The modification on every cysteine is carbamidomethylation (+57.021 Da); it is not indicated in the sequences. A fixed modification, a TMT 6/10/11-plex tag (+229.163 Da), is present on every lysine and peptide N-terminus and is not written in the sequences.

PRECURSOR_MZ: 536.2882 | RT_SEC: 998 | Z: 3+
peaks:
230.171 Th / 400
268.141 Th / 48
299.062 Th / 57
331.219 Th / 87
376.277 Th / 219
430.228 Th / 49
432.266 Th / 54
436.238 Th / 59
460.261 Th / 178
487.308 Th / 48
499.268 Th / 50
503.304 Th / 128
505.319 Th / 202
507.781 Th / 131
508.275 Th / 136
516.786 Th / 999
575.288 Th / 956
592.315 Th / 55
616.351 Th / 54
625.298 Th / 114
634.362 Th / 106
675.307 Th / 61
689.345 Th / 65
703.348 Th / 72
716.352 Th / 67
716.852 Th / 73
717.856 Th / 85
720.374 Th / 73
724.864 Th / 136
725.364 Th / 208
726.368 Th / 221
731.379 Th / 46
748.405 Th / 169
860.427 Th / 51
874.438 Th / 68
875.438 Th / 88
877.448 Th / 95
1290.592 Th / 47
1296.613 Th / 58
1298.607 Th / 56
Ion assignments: 230.171 -> whole tag, 331.219 -> b1, 376.277 -> y1, 430.228 -> b5++, 432.266 -> a2, 460.261 -> b2, 487.308 -> y2-H2O, 505.319 -> y2, 507.781 -> y6-H2O++, 508.275 -> y6-NH3++, 516.786 -> y6++, 575.288 -> b3, 616.351 -> y3-H2O, 634.362 -> y3, 703.348 -> b4, 731.379 -> y4-NH3, 748.405 -> y4
Sequence: TEDQRNEEK (secure)
Modified residues: only the fixed ones
Chemical formula: C60[13C]8H113N17[15N]2O25
Theoretical neutral mass: 1605.8364 Da
Mass error: +4.0 ppm
Share of listed intensity explained: 67%
Bonds covered: 8 of 8
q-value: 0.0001
Measured neutral mass: 1605.843 Da
Residues the ladder does not order: none

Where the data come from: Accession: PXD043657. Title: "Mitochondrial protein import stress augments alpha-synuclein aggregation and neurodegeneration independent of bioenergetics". Species: Mus musculus. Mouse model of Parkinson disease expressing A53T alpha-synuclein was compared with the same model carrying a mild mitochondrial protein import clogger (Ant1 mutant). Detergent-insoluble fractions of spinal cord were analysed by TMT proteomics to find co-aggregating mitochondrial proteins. Recorded for this sample: material: spinal cord, Triton X-100 insoluble fraction; extract: 0.5% Triton X-100 insoluble fraction. Proteins were cut into peptides with trypsin. The mass spectrometer used for acquisition was Orbitrap Fusion Lumos.